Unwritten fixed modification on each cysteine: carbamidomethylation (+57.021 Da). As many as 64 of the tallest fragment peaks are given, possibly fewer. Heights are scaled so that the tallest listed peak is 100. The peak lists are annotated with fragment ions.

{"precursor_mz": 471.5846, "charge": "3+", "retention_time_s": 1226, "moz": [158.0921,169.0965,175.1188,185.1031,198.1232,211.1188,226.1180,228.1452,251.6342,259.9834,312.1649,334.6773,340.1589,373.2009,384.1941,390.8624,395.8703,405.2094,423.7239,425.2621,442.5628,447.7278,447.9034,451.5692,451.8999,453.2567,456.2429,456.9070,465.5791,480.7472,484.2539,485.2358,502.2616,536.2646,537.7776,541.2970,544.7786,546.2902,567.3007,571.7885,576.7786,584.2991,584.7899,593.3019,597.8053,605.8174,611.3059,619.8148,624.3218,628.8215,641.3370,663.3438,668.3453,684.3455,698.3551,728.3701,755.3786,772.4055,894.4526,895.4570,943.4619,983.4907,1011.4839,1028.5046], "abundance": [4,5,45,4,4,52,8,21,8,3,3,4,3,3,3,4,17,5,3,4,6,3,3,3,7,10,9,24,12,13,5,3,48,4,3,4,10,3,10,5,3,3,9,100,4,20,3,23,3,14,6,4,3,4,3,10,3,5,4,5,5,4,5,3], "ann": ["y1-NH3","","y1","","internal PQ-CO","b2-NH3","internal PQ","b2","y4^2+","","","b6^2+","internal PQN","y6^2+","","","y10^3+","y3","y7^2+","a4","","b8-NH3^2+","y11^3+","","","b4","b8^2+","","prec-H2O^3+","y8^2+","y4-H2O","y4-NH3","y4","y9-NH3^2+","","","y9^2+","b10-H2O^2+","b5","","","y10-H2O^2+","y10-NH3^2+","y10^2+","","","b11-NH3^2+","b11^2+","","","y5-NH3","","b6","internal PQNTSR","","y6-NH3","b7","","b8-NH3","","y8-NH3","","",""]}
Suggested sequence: ARPQNTSRPTER
How sure: firm
Mods: none; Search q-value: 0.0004; Residues the ladder does not order: T10-E11

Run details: Digestion protease: trypsin. The peptides were measured on Orbitrap Fusion.